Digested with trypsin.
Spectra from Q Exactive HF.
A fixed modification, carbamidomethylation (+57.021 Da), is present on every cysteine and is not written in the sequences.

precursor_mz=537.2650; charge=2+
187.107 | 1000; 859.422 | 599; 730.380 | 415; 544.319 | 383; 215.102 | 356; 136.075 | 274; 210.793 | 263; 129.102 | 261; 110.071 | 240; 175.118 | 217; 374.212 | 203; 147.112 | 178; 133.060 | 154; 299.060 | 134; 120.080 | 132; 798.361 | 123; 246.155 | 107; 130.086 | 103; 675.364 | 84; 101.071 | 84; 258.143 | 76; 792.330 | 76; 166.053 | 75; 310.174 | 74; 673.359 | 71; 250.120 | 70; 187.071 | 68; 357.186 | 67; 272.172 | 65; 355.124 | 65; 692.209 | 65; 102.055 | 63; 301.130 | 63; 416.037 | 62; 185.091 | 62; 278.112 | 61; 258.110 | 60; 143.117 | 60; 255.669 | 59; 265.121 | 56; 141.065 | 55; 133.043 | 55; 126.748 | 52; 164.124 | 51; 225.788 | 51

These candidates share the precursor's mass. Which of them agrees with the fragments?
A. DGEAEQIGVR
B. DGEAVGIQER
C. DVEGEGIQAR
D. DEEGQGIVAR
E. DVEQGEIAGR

Candidate C: DVEGEGIQAR.

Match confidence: 0.99
Ions assigned: Imm-Q at 101.071; Imm-E at 102.055; y_1 at 175.118; int(EG) at 187.071; a_2 at 187.107; b_2 at 215.102; y_2 at 246.155; y_3-NH3 at 357.186; y_3 at 374.212; y_5 at 544.319; y_6 at 673.359; y_7 at 730.380; y_8 at 859.422